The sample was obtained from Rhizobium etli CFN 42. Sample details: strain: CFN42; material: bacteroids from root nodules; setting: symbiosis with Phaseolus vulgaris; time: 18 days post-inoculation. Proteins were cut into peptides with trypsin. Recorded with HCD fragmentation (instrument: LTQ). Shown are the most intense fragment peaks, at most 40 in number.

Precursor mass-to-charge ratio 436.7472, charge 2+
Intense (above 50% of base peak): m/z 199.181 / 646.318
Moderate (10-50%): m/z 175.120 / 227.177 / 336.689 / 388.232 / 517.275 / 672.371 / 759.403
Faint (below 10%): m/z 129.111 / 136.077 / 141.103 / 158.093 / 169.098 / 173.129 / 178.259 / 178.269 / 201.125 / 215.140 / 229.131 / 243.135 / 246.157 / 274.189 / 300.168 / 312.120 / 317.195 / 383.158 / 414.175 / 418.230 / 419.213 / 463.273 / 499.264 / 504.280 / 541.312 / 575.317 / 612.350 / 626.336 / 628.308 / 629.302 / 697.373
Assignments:
175.120  y1
246.157  y2
317.195  y3
388.232  y4
517.275  y5
646.318  y6
759.403  y7
227.177  b2
158.093  y1-NH3
229.131  y2-NH3
300.168  y3-NH3
499.264  y5-H2O
628.308  y6-H2O
199.181  a2
215.140  internal IE-CO
243.135  internal IE
Peptide matches: {"LIEEAAAR": "firm"}
Elemental formula: C37H65N11O13; Precursor mass error: +4.0 ppm; Explained intensity: 75%; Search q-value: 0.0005; Observed mass: 871.480 Da; Order not fixed by the main ion series: none